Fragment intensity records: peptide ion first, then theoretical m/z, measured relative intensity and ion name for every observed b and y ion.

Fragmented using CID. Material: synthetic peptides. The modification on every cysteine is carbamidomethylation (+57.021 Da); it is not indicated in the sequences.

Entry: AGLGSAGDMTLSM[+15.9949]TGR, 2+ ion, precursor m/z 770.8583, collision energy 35
232.140 3 y2
242.150 1 b3
299.171 3 b4
333.188 16 y3
386.203 5 b5
457.241 11 b6
480.223 18 y4
514.231 3 y9^2
514.262 3 b7
567.255 81 y5
578.260 3 y11^2
621.776 6 y12^2
629.289 24 b8
650.287 29 y13^2
680.340 38 y6
735.340 9 y15^2
760.329 10 b9
781.387 42 y7
861.377 9 b10
912.428 41 y8
974.461 18 b11
1027.455 26 y9
1061.493 6 b12
1084.476 100 y10
1155.513 40 y11
1208.529 6 b13
1242.545 13 y12
1299.567 9 y13
1309.576 5 b14
1366.598 2 b15
1412.651 1 y14

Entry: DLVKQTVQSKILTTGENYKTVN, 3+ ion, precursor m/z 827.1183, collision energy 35
228.644 1 b4^2
229.118 1 b2
232.129 1 y2
328.187 12 b3
333.177 3 y3
343.198 1 b6^2
392.732 2 b7^2
434.214 1 y7^2
456.282 8 b4
461.272 12 y4
500.277 4 b9^2
513.249 7 y9^2
563.772 10 y10^2
564.325 14 b10^2
584.340 17 b5
620.314 4 y11^2
620.867 56 b11^2
624.335 16 y5
677.409 61 b12^2
685.388 19 b6
727.932 23 b13^2
738.378 57 y6
740.904 21 y13^2
778.456 51 b14^2
784.420 59 y14^2
784.456 59 b7
806.967 24 b15^2
848.449 10 y15^2
867.421 18 y7
871.488 36 b16^2
897.983 13 y16^2
912.515 28 b8
924.442 66 y8
928.510 47 b17^2
948.507 23 y17^2
999.547 26 b9
1010.042 43 b18^2
1012.537 33 y18^2
1025.490 48 y9
1074.089 97 b19^2
1076.584 28 y19^2
1124.613 35 b20^2
1126.537 77 y10
1127.642 52 b10
1174.147 100 b21^2
1182.660 2 y21^2
1239.622 34 y11
1240.726 26 b11
1352.706 10 y12
1353.810 15 b12
1454.858 3 b13
1480.801 1 y13
1555.905 1 b14
1567.833 1 y14
1612.927 1 b15
1741.969 1 b16

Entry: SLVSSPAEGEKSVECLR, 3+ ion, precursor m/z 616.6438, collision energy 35
175.119 1 y1
201.123 6 b2
288.203 1 y2
289.142 1 y4^2
300.192 5 b3
382.192 1 y6^2
387.224 2 b4
446.239 1 y7^2
448.234 1 y3
474.256 1 b5
539.271 1 y9^2
543.277 1 b11^2
571.309 1 b6
577.276 2 y4
586.793 1 b12^2
603.793 1 y10^2
639.311 1 y11^2
642.346 1 b7
676.345 1 y5
687.838 12 y12^2
700.849 1 b14^2
731.354 13 y13^2
763.377 1 y6
771.388 1 b8
774.870 69 y14^2
824.404 100 y15^2
828.410 1 b9
837.406 1 b16^2
880.946 1 y16^2
891.472 1 y7
957.452 1 b10
1020.514 1 y8
1077.536 1 y9
1085.547 1 b11
1172.579 1 b12
1400.690 1 b14

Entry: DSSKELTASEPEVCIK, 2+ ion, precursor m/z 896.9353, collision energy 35
418.193 2 b4
420.228 14 y3
460.222 1 b9^2
481.237 1 y8^2
519.296 8 y4
547.236 10 b5
567.279 2 y10^2
573.270 3 b11^2
648.339 8 y5
660.320 22 b6
687.325 4 b13^2
688.342 3 y12^2
745.391 73 y6
752.390 6 y13^2
761.368 16 b7
767.341 7 b14^2
795.906 28 y14^2
823.883 23 b15^2
832.405 100 b8
839.422 40 y15^2
874.434 49 y7
919.437 7 b9
961.466 51 y8
1032.503 46 y9
1048.479 32 b10
1133.551 64 y10
1145.532 7 b11
1246.635 26 y11
1274.575 7 b12
1373.643 15 b13
1375.677 23 y12
1503.772 1 y13
1533.674 4 b14
1646.758 12 b15

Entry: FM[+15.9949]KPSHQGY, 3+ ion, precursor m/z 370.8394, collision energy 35
182.081 48 y1
212.107 3 b3^2
239.103 17 y2
260.633 1 b4^2
295.111 21 b2
296.130 5 y5^2
304.149 4 b5^2
344.656 11 y6^2
408.704 48 y7^2
423.206 4 b3
436.708 30 b7^2
465.219 100 b8^2
482.221 89 y8^2
504.220 3 y4
520.259 1 b4
591.252 3 y5
607.291 1 b5
688.305 5 y6
744.350 1 b6

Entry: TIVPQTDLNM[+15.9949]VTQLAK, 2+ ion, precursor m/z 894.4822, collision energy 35
314.207 1 b3
331.234 1 y3
411.260 1 b4
459.293 1 y4
460.747 1 y8^2
517.289 1 y9^2
539.319 1 b5
560.340 1 y5
574.803 1 y10^2
625.326 1 y11^2
640.366 1 b6
659.409 1 y6
689.356 1 y12^2
737.882 100 y13^2
755.393 1 b7
787.416 16 y14^2
806.444 1 y7
843.958 1 y15^2
868.477 1 b8
920.487 1 y8
982.520 1 b9
1033.571 1 y9
1129.556 1 b10
1148.598 2 y10
1228.624 1 b11
1249.646 2 y11
1329.672 1 b12
1377.704 1 y12
1457.730 1 b13
1474.757 5 y13
1570.815 1 b14
1573.825 1 y14
1641.852 1 b15

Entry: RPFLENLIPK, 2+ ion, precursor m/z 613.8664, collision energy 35
244.166 35 y2
254.161 2 b2
322.182 1 b5^2
357.213 1 y6^2
357.250 1 y3
379.203 1 b6^2
401.230 1 b3
413.755 1 y7^2
435.745 5 b7^2
470.334 1 y4
487.289 1 y8^2
492.287 2 b8^2
514.314 1 b4
535.816 1 y9^2
540.814 1 b9^2
584.377 4 y5
643.356 3 b5
713.419 1 y6
757.399 4 b6
826.503 1 y7
870.483 11 b7
973.572 2 y8
983.567 100 b8
1070.625 2 y9
1080.620 1 b9

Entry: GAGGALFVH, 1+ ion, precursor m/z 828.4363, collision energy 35
243.109 1 b4
255.145 5 y2
314.146 6 b5
402.214 26 y3
427.230 11 b6
515.298 32 y4
574.298 50 b7
586.335 3 y5
643.356 7 y6
673.367 100 b8
700.378 35 y7
771.415 1 y8

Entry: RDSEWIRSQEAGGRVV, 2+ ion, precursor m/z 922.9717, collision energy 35
272.135 12 b2
359.167 2 b3
373.256 1 y3
408.222 1 y8^2
430.277 2 y4
487.299 1 y5
488.210 7 b4
558.336 29 y6
586.331 2 y11^2
644.307 2 b10^2
674.289 4 b5
679.370 6 y12^2
679.826 5 b11^2
687.378 8 y7
708.337 10 b12^2
743.892 4 y13^2
787.373 83 b6
787.408 83 y14^2
814.898 35 b14^2
815.437 100 y8
844.921 82 y15^2
864.432 51 b15^2
902.469 39 y9
943.474 9 b7
1030.506 1 b8
1058.570 2 y10
1158.565 7 b9
1171.654 2 y11
1287.608 11 b10
1357.734 19 y12
1358.645 9 b11
1415.666 3 b12
1472.688 1 b13
1486.776 1 y13
1573.808 34 y14
1628.789 1 b14
1688.835 1 y15

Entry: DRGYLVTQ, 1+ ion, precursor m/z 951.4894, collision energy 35
272.135 1 b2
329.157 1 b3
347.193 1 y3
460.277 1 y4
492.220 1 b4
605.304 3 b5
623.340 1 y5
680.361 1 y6
704.373 6 b6
805.420 13 b7
836.462 100 y7

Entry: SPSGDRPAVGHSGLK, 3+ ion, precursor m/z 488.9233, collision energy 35
147.113 1 y1
159.113 1 y3^2
185.092 17 b2
260.197 1 y2
271.158 1 y5^2
272.124 2 b3
299.669 1 y6^2
300.640 1 b6^2
317.218 1 y3
329.146 1 b4
349.167 1 b7^2
349.203 1 y7^2
384.685 1 b8^2
384.722 1 y8^2
404.250 2 y4
433.248 2 y9^2
434.220 4 b9^2
444.173 1 b5
462.730 2 b10^2
511.299 6 y10^2
531.260 2 b11^2
541.309 1 y5
568.812 5 y11^2
574.776 1 b12^2
597.323 40 y12^2
598.331 9 y6
600.274 1 b6
603.286 2 b13^2
640.839 100 y13^2
659.829 9 b14^2
689.365 10 y14^2
697.326 1 b7
697.399 1 y7
768.363 1 b8
768.436 1 y8
865.489 1 y9
867.432 1 b9
924.453 1 b10
1021.590 1 y10
1136.617 1 y11

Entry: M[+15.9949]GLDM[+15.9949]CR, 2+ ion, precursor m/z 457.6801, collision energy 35
175.119 29 y1
205.064 18 b2
299.110 8 y4^2
318.148 31 b3
335.150 27 y2
355.652 16 y5^2
384.162 12 y6^2
433.175 38 b4
482.185 29 y3
580.211 42 b5
597.212 100 y4
710.296 17 y5
740.241 16 b6
767.317 12 y6

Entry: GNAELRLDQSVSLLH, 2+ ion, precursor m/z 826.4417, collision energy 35
243.109 1 b3
269.161 10 y2
372.151 1 b4
382.245 5 y3
392.222 1 y7^2
435.227 1 b8^2
469.277 12 y4
485.235 10 b5
499.257 4 b9^2
506.277 1 y9^2
568.345 10 y5
584.328 4 y10^2
592.307 5 b11^2
635.823 5 b12^2
640.870 7 y11^2
641.337 18 b6
655.377 9 y6
692.365 28 b13^2
705.391 2 y12^2
740.910 8 y13^2
748.907 8 b14^2
754.421 6 b7
783.436 34 y7
797.931 11 y14^2
869.448 32 b8
898.463 3 y8
997.506 11 b9
1011.547 4 y9
1084.538 5 b10
1167.648 3 y10
1183.607 24 b11
1270.639 9 b12
1280.732 2 y11
1383.723 39 b13
1409.775 2 y12
1480.812 2 y13
1496.807 100 b14